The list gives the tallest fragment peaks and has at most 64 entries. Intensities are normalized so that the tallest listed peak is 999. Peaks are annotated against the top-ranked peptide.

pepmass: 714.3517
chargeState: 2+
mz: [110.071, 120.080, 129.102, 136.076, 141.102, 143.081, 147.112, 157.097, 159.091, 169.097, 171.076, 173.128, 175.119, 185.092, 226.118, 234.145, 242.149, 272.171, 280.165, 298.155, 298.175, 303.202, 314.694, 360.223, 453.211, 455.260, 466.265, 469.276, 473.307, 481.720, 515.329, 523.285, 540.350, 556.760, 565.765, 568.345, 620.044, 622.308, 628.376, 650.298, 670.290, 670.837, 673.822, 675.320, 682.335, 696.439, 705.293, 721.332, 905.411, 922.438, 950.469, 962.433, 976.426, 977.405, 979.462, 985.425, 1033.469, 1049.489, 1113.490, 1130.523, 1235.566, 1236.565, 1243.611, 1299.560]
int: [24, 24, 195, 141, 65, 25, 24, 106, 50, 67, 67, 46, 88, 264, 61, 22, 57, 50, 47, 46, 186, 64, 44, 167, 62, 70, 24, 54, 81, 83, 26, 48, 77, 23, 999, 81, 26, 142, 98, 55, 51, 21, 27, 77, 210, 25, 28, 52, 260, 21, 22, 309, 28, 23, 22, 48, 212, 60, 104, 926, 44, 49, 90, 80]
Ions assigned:
141.102,int(PA-CO)
157.097,a(2)
169.097,int(PA)
175.119,y(1)
185.092,b(2)
226.118,int(PAG)
272.171,y(2)
280.165,b(3)-H2O
298.175,b(3)
453.211,y(8)(2+)
466.265,b(5)
481.720,y(9)(2+)
523.285,b(6)
556.760,y(11)-H2O(2+)
565.765,y(11)(2+)
622.308,y(12)(2+)
670.837,y(13)(2+)
721.332,y(6)
905.411,y(8)
962.433,y(9)
1033.469,y(10)
1113.490,y(11)-NH3
1130.523,y(11)
1235.566,b(13)-H2O
1236.565,b(13)-H2O+i
1243.611,y(12)
Matches:
1. SPLPAGPSSC[+71.0371]TSPR - fair, 70%

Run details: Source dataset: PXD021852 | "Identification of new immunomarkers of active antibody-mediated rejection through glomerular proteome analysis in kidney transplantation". Sample from Homo sapiens. Conditions of this sample: material: laser-microdissected glomeruli from FFPE kidney allograft biopsy. The peptides come from proteins digested with trypsin. Instrument | Orbitrap Fusion Lumos.